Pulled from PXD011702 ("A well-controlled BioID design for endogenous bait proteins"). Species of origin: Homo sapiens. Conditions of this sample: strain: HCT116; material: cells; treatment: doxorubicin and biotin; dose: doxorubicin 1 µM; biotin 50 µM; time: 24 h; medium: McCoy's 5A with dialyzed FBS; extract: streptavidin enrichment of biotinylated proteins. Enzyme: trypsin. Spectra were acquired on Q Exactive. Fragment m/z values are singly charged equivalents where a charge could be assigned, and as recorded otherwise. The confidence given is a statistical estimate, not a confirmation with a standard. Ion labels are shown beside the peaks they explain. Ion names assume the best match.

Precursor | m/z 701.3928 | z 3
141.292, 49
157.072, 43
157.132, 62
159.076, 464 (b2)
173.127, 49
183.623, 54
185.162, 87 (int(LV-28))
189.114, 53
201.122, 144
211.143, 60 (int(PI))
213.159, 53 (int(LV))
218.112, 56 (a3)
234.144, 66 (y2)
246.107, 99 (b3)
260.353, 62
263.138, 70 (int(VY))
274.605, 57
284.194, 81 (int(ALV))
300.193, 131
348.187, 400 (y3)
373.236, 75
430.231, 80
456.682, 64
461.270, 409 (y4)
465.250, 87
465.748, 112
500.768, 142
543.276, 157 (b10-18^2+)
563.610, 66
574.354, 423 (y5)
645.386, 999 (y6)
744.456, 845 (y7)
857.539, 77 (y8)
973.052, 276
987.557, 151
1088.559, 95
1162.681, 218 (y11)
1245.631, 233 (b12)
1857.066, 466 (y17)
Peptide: SASPIFTHVYAALVAIINSK, probability 0.99
Mods: none; Formula: C98H156N24O27; Calculated monoisotopic mass: 2101.1572 Da; Backbone bonds with an ion: 10 of 19; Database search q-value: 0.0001; Protein: Pre-mRNA-splicing factor CWC22 homolog (CWC22, Q9HCG8); Position in protein: 206-225; Organism: Homo sapiens; Residues whose order the peaks leave open: S1-A2, P4-V9, Y10-A12, S19-K20